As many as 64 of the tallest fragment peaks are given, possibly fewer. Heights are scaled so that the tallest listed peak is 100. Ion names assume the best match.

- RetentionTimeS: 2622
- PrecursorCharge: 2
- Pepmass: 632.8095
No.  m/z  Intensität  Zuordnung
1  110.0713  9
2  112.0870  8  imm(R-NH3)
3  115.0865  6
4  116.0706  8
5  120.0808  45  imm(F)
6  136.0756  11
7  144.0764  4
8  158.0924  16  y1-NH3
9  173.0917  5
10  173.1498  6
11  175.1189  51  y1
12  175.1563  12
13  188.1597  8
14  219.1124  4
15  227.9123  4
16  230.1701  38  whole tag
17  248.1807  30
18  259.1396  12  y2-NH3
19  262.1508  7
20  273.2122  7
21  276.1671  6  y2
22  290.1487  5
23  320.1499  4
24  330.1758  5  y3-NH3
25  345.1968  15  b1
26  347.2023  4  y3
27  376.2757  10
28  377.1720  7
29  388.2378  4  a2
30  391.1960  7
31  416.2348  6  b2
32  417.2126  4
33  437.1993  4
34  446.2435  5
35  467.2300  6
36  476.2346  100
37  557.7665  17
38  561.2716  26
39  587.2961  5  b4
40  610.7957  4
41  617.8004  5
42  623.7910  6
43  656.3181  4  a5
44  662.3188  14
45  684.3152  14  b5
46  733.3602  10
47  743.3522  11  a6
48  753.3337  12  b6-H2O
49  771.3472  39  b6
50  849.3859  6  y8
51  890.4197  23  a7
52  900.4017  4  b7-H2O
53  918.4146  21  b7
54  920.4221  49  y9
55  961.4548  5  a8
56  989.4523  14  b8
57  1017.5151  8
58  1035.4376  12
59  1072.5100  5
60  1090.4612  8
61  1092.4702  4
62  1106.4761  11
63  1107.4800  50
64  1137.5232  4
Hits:
1. (tmt)-DANGN(-nh3)SFATR (fair, 70%)
Neutral mass: 1263.604 Da

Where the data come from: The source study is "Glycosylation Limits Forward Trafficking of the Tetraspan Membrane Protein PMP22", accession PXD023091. Species: Homo sapiens. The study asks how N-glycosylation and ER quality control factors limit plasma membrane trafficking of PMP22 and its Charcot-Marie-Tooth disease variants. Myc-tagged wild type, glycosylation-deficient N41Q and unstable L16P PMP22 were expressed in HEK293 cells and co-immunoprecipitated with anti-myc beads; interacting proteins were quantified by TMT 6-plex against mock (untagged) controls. The digestion used trypsin. Fragmentation type: HCD.